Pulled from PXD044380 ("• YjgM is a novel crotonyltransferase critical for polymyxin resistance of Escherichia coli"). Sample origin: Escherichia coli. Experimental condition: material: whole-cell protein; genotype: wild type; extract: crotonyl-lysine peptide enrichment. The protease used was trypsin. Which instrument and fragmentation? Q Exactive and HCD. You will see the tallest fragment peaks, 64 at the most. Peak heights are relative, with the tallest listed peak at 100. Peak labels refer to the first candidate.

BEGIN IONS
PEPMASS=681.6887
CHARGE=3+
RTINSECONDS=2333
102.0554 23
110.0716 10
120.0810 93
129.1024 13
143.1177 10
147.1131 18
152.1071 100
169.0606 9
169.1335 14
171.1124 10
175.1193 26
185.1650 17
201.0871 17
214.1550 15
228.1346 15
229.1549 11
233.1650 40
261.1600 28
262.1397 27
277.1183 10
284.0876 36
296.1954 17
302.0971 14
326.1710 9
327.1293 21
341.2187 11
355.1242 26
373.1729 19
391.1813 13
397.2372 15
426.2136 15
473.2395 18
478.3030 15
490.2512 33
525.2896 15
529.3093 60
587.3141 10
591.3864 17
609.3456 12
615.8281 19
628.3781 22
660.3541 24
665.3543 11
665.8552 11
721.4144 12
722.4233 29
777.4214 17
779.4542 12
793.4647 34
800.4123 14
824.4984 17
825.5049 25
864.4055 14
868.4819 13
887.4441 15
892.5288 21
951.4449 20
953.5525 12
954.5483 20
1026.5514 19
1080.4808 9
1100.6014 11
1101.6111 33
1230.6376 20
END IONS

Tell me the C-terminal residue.
That is lysine (K).

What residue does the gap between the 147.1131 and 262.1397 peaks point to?
The gap equals 115.0266 and corresponds to aspartate (D), which has a residue mass of 115.0269.

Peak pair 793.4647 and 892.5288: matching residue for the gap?
Peak-to-peak difference 99.0641; matches valine (V), residue mass 99.0684.

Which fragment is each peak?
* 102.0554 = imm(E)
* 129.1024 = y1-H2O
* 147.1131 = y1
* 262.1397 = y2
* 296.1954 = b5^2
* 373.1729 = y3-H2O
* 391.1813 = y3
* 397.2372 = b7^2
* 478.3030 = internal PLAK(cr)
* 490.2512 = y4
* 591.3864 = b5
* 609.3456 = internal PLAK(cr)M
* 660.3541 = y6
* 722.4233 = b6
* 777.4214 = b15^2
* 793.4647 = b7
* 800.4123 = y8-CH4SO
* 864.4055 = y8
* 887.4441 = y9-CH4SO
* 892.5288 = b8
* 951.4449 = y9
* 1080.4808 = y10

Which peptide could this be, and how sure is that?
IPLAK(cr)MAVAESGM(ox)GIVEDK
Probability correct: 99%
Competing matches: n/a

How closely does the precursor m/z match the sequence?
By calculation the m/z is 681.6882, which means an error of +0.7 ppm.

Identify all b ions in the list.
b5, b6, b7, b8 and b15.

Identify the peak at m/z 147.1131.
For m/z 147.1131, the assignment is y1: the last residue (K), charge 1+.

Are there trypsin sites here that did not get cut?
No missed sites.